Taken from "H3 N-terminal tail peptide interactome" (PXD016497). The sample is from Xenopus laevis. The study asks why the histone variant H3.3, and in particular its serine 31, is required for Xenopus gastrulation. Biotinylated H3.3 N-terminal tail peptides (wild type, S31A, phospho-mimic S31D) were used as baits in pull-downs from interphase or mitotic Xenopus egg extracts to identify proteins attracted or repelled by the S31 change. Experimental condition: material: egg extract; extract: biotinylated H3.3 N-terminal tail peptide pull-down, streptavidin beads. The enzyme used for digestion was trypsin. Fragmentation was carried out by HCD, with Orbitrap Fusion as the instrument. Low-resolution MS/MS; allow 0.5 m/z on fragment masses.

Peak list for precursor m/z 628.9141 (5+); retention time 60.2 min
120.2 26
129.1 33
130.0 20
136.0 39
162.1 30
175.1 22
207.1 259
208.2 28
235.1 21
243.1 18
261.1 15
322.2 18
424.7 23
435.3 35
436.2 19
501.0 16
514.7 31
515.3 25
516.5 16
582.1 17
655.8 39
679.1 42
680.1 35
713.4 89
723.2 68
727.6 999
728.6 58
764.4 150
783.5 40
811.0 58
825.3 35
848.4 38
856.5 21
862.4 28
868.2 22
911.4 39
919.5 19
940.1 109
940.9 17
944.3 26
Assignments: [(120.2, "immonium F"), (136.0, "immonium Y"), (175.1, "y1"), (207.1, "a2"), (235.1, "b2"), (322.2, "y2"), (435.3, "y3"), (713.4, "b19+++"), (764.4, "b14++"), (862.4, "a8"), (940.1, "y15++")]
Matches:
- SFGTEDRPTDRPAPPREEVYEYIIFR (confidence 90%)
Modified residues: none
Elemental formula: C141H210N38O44
Calculated mass: 3139.5363 Da
Matched intensity: 30%
Backbone bonds with an ion: 7 of 25
Order taken from the database: S1-F2, G3-R11, P12-P14, P15-V19, Y20-I23